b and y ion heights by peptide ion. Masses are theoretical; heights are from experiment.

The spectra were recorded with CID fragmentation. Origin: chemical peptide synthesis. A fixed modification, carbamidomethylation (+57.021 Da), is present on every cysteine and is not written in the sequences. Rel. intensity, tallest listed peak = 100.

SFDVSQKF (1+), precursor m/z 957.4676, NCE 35
294.181; I=17 (y_2)
350.135; I=81 (b_3)
422.240; I=15 (y_3)
449.203; I=54 (b_4)
509.272; I=82 (y_4)
536.235; I=33 (b_5)
608.340; I=100 (y_5)
664.294; I=69 (b_6)
723.367; I=48 (y_6)
792.389; I=44 (b_7)
870.436; I=2 (y_7)

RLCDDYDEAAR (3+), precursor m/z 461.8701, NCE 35
135.600; I=1 (b_2++)
159.100; I=1 (y_3++)
175.119; I=15 (y_1)
223.622; I=7 (y_4++)
246.156; I=25 (y_2)
270.192; I=8 (b_2)
273.129; I=3 (b_4++)
281.135; I=25 (y_5++)
317.193; I=50 (y_3)
330.642; I=13 (b_5++)
362.667; I=25 (y_6++)
412.174; I=67 (b_6++)
420.180; I=10 (y_7++)
430.223; I=43 (b_3)
446.236; I=71 (y_4)
469.687; I=19 (b_7++)
477.694; I=3 (y_8++)
534.209; I=63 (b_8++)
545.250; I=13 (b_4)
557.709; I=3 (y_9++)
561.263; I=100 (y_5)
569.727; I=45 (b_9++)
605.246; I=18 (b_10++)
614.251; I=6 (y_10++)
660.277; I=52 (b_5)
724.326; I=10 (y_6)
823.340; I=20 (b_6)
839.353; I=1 (y_7)
938.367; I=6 (b_7)
1067.410; I=1 (b_8)

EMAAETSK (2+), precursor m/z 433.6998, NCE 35
147.113; I=6 (y_1)
232.621; I=2 (y_4++)
234.145; I=18 (y_2)
261.090; I=6 (b_2)
268.140; I=1 (y_5++)
303.658; I=16 (y_6++)
332.127; I=8 (b_3)
335.193; I=60 (y_3)
369.179; I=7 (y_7++)
403.165; I=8 (b_4)
464.235; I=100 (y_4)
532.207; I=2 (b_5)
535.272; I=38 (y_5)
606.309; I=36 (y_6)
633.255; I=4 (b_6)
720.287; I=2 (b_7)
737.350; I=1 (y_7)

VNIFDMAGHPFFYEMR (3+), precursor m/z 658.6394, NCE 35
214.119; I=8 (b_2)
218.105; I=1 (y_3++)
299.636; I=1 (y_4++)
306.159; I=1 (y_2)
327.203; I=6 (b_3)
373.171; I=1 (y_5++)
435.202; I=1 (y_3)
474.271; I=3 (b_4)
493.232; I=1 (b_9++)
495.231; I=4 (y_7++)
541.758; I=1 (b_10++)
589.298; I=3 (b_5)
592.271; I=15 (y_9++)
598.265; I=2 (y_4)
615.292; I=2 (b_11++)
627.790; I=10 (y_10++)
688.826; I=1 (b_12++)
693.310; I=8 (y_11++)
720.339; I=1 (b_6)
745.334; I=1 (y_5)
750.824; I=45 (y_12++)
770.358; I=1 (b_13++)
791.376; I=2 (b_7)
824.358; I=100 (y_13++)
834.879; I=1 (b_14++)
848.397; I=1 (b_8)
880.900; I=41 (y_14++)
892.402; I=1 (y_6)
900.400; I=1 (b_15++)
937.921; I=15 (y_15++)
985.456; I=1 (b_9)
989.455; I=2 (y_7)
1082.509; I=1 (b_10)
1183.535; I=1 (y_9)
1229.577; I=1 (b_11)
1254.572; I=1 (y_10)

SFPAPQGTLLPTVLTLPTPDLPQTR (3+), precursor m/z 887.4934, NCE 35
276.167; I=1 (y_2)
307.685; I=1 (y_5++)
332.160; I=1 (b_3)
365.198; I=1 (y_6++)
403.198; I=4 (b_4)
413.725; I=2 (y_7++)
464.248; I=1 (y_8++)
500.250; I=1 (b_5)
501.278; I=3 (y_4)
512.775; I=12 (y_9++)
569.317; I=4 (y_10++)
614.362; I=4 (y_5)
628.309; I=3 (b_6)
676.383; I=3 (y_12++)
685.330; I=3 (b_7)
729.389; I=1 (y_6)
776.441; I=1 (y_14++)
786.378; I=4 (b_8)
824.967; I=6 (y_15++)
826.442; I=12 (y_7)
881.509; I=1 (y_16++)
899.462; I=4 (b_9)
927.489; I=1 (y_8)
988.575; I=1 (y_18++)
1012.546; I=15 (b_10)
1017.086; I=4 (y_19++)
1024.542; I=100 (y_9)
1081.115; I=2 (y_20++)
1109.599; I=1 (b_11)
1129.641; I=14 (y_21++)
1137.626; I=3 (y_10)
1210.647; I=21 (b_12)
1238.674; I=3 (y_11)
1287.220; I=1 (y_24++)
1309.715; I=2 (b_13)
1351.758; I=3 (y_12)
1422.799; I=1 (b_14)
1450.826; I=1 (y_13)
1523.847; I=2 (b_15)
1551.874; I=1 (y_14)
1636.931; I=7 (b_16)
1835.031; I=1 (b_18)

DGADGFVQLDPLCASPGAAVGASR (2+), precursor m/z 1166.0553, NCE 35
390.210; I=18 (y_4)
552.267; I=7 (y_12++)
560.315; I=14 (y_6)
563.210; I=8 (b_6)
657.335; I=18 (y_14++)
688.374; I=4 (y_8)
785.426; I=61 (y_9)
790.337; I=7 (b_8)
872.458; I=34 (y_10)
903.421; I=40 (b_9)
943.496; I=16 (y_11)
986.999; I=7 (y_20++)
1018.448; I=47 (b_10)
1080.031; I=13 (y_22++)
1103.526; I=21 (y_12)
1108.542; I=20 (y_23++)
1115.500; I=3 (b_11)
1216.610; I=5 (y_13)
1228.584; I=39 (b_12)
1313.663; I=100 (y_14)
1428.690; I=76 (y_15)
1459.652; I=9 (b_14)
1541.774; I=14 (y_16)
1546.684; I=35 (b_15)
1669.833; I=25 (y_17)
1700.758; I=7 (b_17)
1768.901; I=9 (y_18)
1842.833; I=12 (b_19)
1998.923; I=4 (b_21)

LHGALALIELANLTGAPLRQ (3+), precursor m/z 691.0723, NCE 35
246.650; I=1 (b_5++)
251.150; I=1 (b_2)
257.161; I=1 (y_4++)
282.169; I=1 (b_6++)
292.679; I=1 (y_5++)
303.178; I=7 (y_2)
308.172; I=1 (b_3)
371.714; I=1 (y_7++)
379.209; I=1 (b_4)
395.253; I=1 (b_8++)
416.262; I=1 (y_3)
428.256; I=1 (y_8++)
459.774; I=2 (b_9++)
485.277; I=1 (y_9++)
492.293; I=1 (b_5)
513.314; I=87 (y_4)
516.316; I=4 (b_10++)
520.796; I=1 (y_10++)
551.835; I=3 (b_11++)
563.330; I=1 (b_6)
577.338; I=1 (y_11++)
584.352; I=14 (y_5)
608.856; I=10 (b_12++)
641.373; I=44 (y_6)
665.398; I=36 (b_13++)
676.414; I=4 (b_7)
698.401; I=1 (y_13++)
715.922; I=18 (b_14++)
742.421; I=30 (y_7)
744.433; I=21 (b_15++)
779.951; I=100 (b_16++)
789.498; I=2 (b_8)
790.462; I=1 (y_15++)
828.478; I=3 (b_17++)
855.505; I=3 (y_8)
882.523; I=1 (y_17++)
918.541; I=3 (b_9)
969.548; I=5 (y_9)
979.563; I=1 (y_19++)
1031.625; I=1 (b_10)
1040.585; I=1 (y_10)
1102.662; I=3 (b_11)
1153.669; I=1 (y_11)
1216.705; I=3 (b_12)
1282.711; I=1 (y_12)
1329.789; I=1 (b_13)
1395.795; I=1 (y_13)
1430.837; I=1 (b_14)
1487.858; I=1 (b_15)
1558.895; I=1 (b_16)
1769.032; I=1 (b_18)

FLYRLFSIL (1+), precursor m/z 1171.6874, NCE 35
424.223; I=6 (b_3)
479.286; I=2 (y_4)
580.324; I=59 (b_4)
592.370; I=1 (y_5)
693.408; I=13 (b_5)
748.472; I=6 (y_6)
840.477; I=19 (b_6)
911.535; I=21 (y_7)
927.509; I=52 (b_7)
1024.619; I=6 (y_8)
1040.593; I=100 (b_8)

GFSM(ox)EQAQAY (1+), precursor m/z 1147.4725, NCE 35
381.177; I=1 (y_3)
439.165; I=4 (b_4)
452.214; I=1 (y_4)
568.207; I=3 (b_5)
580.273; I=3 (y_5)
696.266; I=11 (b_6)
709.315; I=2 (y_6)
767.303; I=25 (b_7)
856.351; I=2 (y_7)
895.361; I=39 (b_8)
943.383; I=7 (y_8)
966.399; I=100 (b_9)
1090.451; I=1 (y_9)

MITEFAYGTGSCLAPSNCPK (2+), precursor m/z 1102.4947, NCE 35
404.196; I=2 (y_3)
475.222; I=1 (b_4)
518.239; I=2 (y_4)
567.258; I=1 (y_10++)
605.271; I=5 (y_5)
622.291; I=2 (b_5)
646.292; I=3 (y_12++)
693.328; I=9 (b_6)
702.324; I=100 (y_6)
756.334; I=3 (y_14++)
773.361; I=19 (y_7)
856.391; I=10 (b_7)
865.387; I=4 (y_16++)
886.445; I=8 (y_8)
913.412; I=6 (b_8)
929.909; I=5 (y_17++)
980.432; I=9 (y_18++)
1014.460; I=4 (b_9)
1046.476; I=16 (y_9)
1071.482; I=32 (b_10)
1133.508; I=10 (y_10)
1158.514; I=4 (b_11)
1190.529; I=18 (y_11)
1291.577; I=8 (y_12)
1318.544; I=3 (b_12)
1348.598; I=28 (y_13)
1431.628; I=13 (b_13)
1502.665; I=58 (b_14)
1511.662; I=15 (y_14)
1582.699; I=10 (y_15)
1599.718; I=1 (b_15)
1686.750; I=1 (b_16)
1729.767; I=2 (y_16)
1800.793; I=1 (b_17)
1959.858; I=2 (y_18)
1960.824; I=3 (b_18)

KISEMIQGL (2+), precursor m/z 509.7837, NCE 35
189.123; I=35 (y_2)
229.634; I=1 (b_4++)
242.186; I=9 (b_2)
295.154; I=2 (b_5++)
317.182; I=45 (y_3)
329.218; I=7 (b_3)
351.696; I=4 (b_6++)
415.726; I=7 (b_7++)
430.266; I=38 (y_4)
444.236; I=31 (b_8++)
458.261; I=31 (b_4)
561.307; I=27 (y_5)
589.301; I=36 (b_5)
690.349; I=7 (y_6)
702.385; I=93 (b_6)
777.381; I=16 (y_7)
830.444; I=100 (b_7)
887.466; I=22 (b_8)
890.465; I=1 (y_8)

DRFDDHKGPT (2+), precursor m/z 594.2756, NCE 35
217.118; I=23 (y_2)
270.150; I=2 (y_5++)
272.135; I=6 (b_2)
274.140; I=15 (y_3)
325.132; I=1 (b_5++)
385.177; I=3 (y_7++)
393.662; I=3 (b_6++)
402.235; I=31 (y_4)
419.204; I=10 (b_3)
457.709; I=86 (b_7++)
458.712; I=5 (y_8++)
486.220; I=34 (b_8++)
534.231; I=97 (b_4)
536.762; I=59 (y_9++)
539.294; I=70 (y_5)
649.258; I=100 (b_5)
654.321; I=33 (y_6)
769.348; I=9 (y_7)
786.317; I=39 (b_6)
914.411; I=52 (b_7)
916.416; I=8 (y_8)
971.433; I=31 (b_8)
1068.486; I=1 (b_9)